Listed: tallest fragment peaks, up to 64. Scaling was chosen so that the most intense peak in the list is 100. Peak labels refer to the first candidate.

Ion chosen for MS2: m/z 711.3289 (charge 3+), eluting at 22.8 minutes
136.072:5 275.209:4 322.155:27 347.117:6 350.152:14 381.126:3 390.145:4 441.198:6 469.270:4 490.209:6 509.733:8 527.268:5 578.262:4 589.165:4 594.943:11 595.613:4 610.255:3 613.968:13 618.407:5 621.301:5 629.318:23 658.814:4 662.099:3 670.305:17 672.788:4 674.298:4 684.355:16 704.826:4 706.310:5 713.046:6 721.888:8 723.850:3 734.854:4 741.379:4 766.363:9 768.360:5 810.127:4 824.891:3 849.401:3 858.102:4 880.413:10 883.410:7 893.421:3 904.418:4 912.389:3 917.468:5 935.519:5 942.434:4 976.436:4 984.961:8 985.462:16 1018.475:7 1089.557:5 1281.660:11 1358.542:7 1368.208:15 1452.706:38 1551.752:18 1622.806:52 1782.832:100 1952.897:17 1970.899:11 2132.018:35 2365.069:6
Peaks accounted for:
| m/z | ion |
|---|---|
| 766.36 | y5 |
| 880.41 | y6 +N |
| 670.31 | y10(2+) |
| 1452.71 | y11 +L |
| 1551.75 | y12 +V |
| 1622.81 | y13 +A |
| 1782.83 | y14 +C[Carbamidomethyl] |
| 984.96 | y15(2+) +W |
| 350.15 | b2 +YW |
| 883.41 | y14-17(2+) |
| 976.44 | y15-17(2+) |
| 322.16 | a2 |
| 347.12 | int(WC[Carbamidomethyl]) |
| 985.46 | y15(2+) M+1 |
Hits:
1. YWC[Carbamidomethyl]AVLGQHHNYQNWR - near certain
Calculated monoisotopic mass: 2130.9595 Da; Error: +2.5 ppm; Share of listed intensity explained: 49%; Backbone bonds with an ion: 8 of 15; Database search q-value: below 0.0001; Protein: Lymphocyte antigen 6 complex locus protein G6f (LY6G6F, Q5SQ64); Species: Homo sapiens; Precursor neutral mass: 2130.965 Da

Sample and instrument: The specimen is from Homo sapiens. Digestion was done with trypsin. Spectra from maXis.